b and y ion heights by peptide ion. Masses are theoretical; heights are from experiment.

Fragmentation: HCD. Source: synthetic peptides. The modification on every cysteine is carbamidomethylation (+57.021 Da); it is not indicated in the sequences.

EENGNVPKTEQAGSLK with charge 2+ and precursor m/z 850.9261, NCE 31
147.113	70	y1
259.092	30	b2
260.197	60	y2
347.229	20	y3
404.250	70	y4
475.287	30	y5
529.796	50	y10 2+
544.200	90	b5
603.346	30	y6
643.268	130	b6
721.884	160	y14 2+
732.389	60	y7
786.405	30	y15 2+
833.436	190	y8
961.531	50	y9
1058.584	999	y10
1157.652	80	y11
1271.695	20	y12
1328.717	20	y13

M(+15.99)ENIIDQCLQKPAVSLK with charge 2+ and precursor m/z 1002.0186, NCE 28
147.113	69	y1
260.197	69	y2
277.085	241	b2
347.229	431	y3
391.128	293	b3
446.297	103	y4
504.212	637	b4
614.387	999	y6
617.296	207	b5
636.361	52	y11 2+
693.874	52	y12 2+
732.323	190	b6
742.482	276	y7
750.416	121	y13 2+
806.958	86	y14 2+
860.382	69	b7
863.980	327	y15 2+
870.541	138	y8
872.424	34	b15 2+
928.501	34	y16 2+
983.625	155	y9
1020.412	69	b8
1133.497	17	b9
1143.655	258	y10
1261.555	121	b10
1271.714	276	y11
1386.741	448	y12
1389.650	52	b11
1499.825	276	y13

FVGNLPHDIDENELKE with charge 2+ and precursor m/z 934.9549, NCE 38
148.060	120	y1
247.144	669	b2
276.155	999	y2
304.166	250	b3
389.239	200	y3
418.208	330	b4
531.293	250	b5
761.368	90	y6
880.431	120	b8
989.479	130	y8
993.515	120	b9
1104.505	80	y9
1108.542	100	b10
1237.585	100	b11
1241.564	120	y10
1338.617	180	y11
1480.670	80	b13

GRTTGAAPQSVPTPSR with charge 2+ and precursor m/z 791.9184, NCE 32
175.119	440	y1
214.130	230	b2
315.178	80	b3
359.204	260	y3
460.251	100	y4
484.762	170	y9 2+
544.284	70	b6
557.304	709	y5
615.321	270	b7
656.373	100	y6
743.405	180	y7
840.432	70	b9
927.464	160	b10
968.516	999	y9
1026.533	689	b11
1039.553	350	y10
1110.590	170	y11
1167.612	300	y12
1224.633	310	b13
1268.659	220	y13
1369.707	360	y14
1408.718	120	b15

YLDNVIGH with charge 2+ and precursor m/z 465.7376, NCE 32
156.077	619	y1
213.098	999	y2
277.155	130	b2
326.182	490	y3
392.182	50	b3
425.251	100	y4
506.225	10	b4
539.294	170	y5
605.293	20	b5
654.321	639	y6
767.405	190	y7

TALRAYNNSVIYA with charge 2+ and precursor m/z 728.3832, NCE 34
173.092	140	b2
253.118	999	y2
286.176	20	b3
366.202	60	y3
395.714	40	b7 2+
442.277	60	b4
452.735	140	b8 2+
496.251	300	b9 2+
513.314	40	b5
642.341	20	y11 2+
676.378	110	b6
790.421	190	b7
904.464	130	b8
991.496	529	b9
1090.564	989	b10
1170.590	20	y10
1203.648	500	b11

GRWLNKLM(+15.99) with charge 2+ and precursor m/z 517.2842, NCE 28
166.053	839	y1
214.130	120	b2
279.137	450	y2
378.219	90	b6 2+
400.209	50	b3
407.232	140	y3
434.761	929	b7 2+
513.293	270	b4
521.275	100	y4
627.336	380	b5
634.359	70	y5
755.431	999	b6
820.439	130	y6
868.515	490	b7

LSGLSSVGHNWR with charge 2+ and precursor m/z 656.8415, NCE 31
175.119	460	y1
201.123	220	b2
258.145	410	b3
361.198	100	y2
371.229	90	b4
471.731	240	y8 2+
475.241	270	y3
528.273	140	y9 2+
556.783	390	y10 2+
600.299	509	y11 2+
669.322	969	y5
768.390	350	y6
855.422	549	y7
942.454	999	y8
952.485	70	b10
1055.538	80	y9
1112.560	190	y10
1199.592	120	y11

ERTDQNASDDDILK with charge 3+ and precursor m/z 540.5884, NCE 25
147.113	60	y1
260.197	70	y2
286.151	20	b2
315.646	30	b5 2+
372.667	270	b6 2+
373.281	30	y3
403.201	60	y7 2+
408.186	230	b7 2+
438.719	40	y8 2+
451.702	30	b8 2+
488.308	40	y4
495.741	10	y9 2+
502.226	100	b4
603.335	130	y5
630.284	270	b5
718.362	480	y6
744.327	380	b6
805.394	999	y7
815.364	90	b7
876.431	180	y8
990.474	50	y9

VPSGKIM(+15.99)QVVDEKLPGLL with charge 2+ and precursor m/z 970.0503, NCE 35
132.102	50	y1
197.128	130	b2
245.186	180	y2
284.160	40	b3
302.207	60	y3
341.182	60	b4
399.260	999	y4
469.277	210	b5
478.765	50	b9 2+
512.344	130	y5
582.361	170	b6
650.334	40	b12 2+
714.382	50	b13 2+
729.396	70	b7
770.924	100	b14 2+
857.455	100	b8
956.523	140	b9
1055.592	90	b10
1170.619	100	b11
1299.661	70	b12
1427.756	50	b13
1540.840	80	b14

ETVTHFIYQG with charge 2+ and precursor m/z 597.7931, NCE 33
204.098	316	y2
231.098	76	b2
568.273	303	b5
715.341	999	b6
828.425	721	b7
991.488	303	b8

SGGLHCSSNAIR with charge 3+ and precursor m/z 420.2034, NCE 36
145.061	220	b2
175.119	480	y1
202.082	60	b3
288.203	160	y2
359.240	270	y3
452.225	60	b5
472.722	280	y8 2+
473.283	210	y4
560.315	170	y5
586.285	40	y11 2+
647.347	490	y6
699.288	10	b7
807.378	999	y7
944.437	160	y8